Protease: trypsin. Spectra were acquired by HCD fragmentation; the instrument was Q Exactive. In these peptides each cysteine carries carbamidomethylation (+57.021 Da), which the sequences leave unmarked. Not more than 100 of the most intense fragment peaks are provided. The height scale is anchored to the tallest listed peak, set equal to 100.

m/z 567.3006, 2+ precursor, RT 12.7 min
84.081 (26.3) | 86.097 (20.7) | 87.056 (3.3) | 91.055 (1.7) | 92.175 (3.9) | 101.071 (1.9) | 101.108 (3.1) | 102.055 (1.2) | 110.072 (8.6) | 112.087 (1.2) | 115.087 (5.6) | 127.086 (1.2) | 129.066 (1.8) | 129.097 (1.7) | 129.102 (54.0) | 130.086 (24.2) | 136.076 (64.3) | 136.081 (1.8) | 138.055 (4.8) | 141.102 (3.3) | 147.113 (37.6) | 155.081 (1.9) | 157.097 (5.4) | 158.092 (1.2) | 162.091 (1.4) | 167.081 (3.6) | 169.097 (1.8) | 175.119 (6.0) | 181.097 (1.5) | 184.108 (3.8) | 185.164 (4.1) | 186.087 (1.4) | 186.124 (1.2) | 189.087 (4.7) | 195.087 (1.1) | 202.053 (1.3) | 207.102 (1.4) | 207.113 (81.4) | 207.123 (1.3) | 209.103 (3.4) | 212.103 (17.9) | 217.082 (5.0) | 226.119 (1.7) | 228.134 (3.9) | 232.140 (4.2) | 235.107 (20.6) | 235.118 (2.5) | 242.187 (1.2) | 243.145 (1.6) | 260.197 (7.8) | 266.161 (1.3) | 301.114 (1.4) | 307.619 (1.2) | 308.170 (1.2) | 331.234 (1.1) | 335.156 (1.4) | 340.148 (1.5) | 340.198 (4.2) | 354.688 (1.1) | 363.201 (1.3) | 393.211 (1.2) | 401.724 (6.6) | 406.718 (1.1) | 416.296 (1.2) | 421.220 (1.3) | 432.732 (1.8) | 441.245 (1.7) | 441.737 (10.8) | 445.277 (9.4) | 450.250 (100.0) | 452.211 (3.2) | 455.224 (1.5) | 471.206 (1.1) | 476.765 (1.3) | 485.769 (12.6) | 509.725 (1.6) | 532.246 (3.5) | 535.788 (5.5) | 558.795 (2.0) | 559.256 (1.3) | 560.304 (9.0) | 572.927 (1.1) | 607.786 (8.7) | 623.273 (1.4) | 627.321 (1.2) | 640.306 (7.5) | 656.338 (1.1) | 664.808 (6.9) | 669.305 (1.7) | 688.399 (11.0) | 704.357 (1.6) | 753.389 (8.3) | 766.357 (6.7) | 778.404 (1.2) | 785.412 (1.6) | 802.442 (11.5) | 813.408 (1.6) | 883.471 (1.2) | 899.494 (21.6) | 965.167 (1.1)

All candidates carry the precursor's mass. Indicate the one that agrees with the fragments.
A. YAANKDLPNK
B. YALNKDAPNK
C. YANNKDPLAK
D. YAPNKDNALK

D - YAPNKDNALK. Count the b and y ions that match: 5 for A, 5 for B, 6 for C and 12 for D.

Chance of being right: 99%
Peak labels: 450.250 y8++ | 207.113 a2 | 136.076 Imm-Y | 129.102 y1-H2O | 147.113 y1 | 84.081 Imm-K-NH3 | 130.086 y1-NH3 | 899.494 y8 | 86.097 Imm-L/I | 235.107 b2 | 212.103 int PN | 485.769 y9++ | 802.442 y7 | 688.399 y6 | 441.737 y8-NH3++ | 445.277 y4 | 560.304 y5 | 260.197 y2 | 640.306 int PNKDNA | 401.724 y7++ | 340.198 int PNK | 184.108 int PN-CO | 141.102 int AP-CO | 87.056 Imm-N | 101.108 Imm-K | 169.097 int AP | 441.245 y8-H2O++ | 785.412 y7-NH3 | 243.145 int NK | 455.224 int PNKD | 186.087 int NA | 301.114 int DNA | 476.765 y9-H2O++ | 242.187 y2-H2O | 393.211 y7-NH3++ | 158.092 int NA-CO | 331.234 y3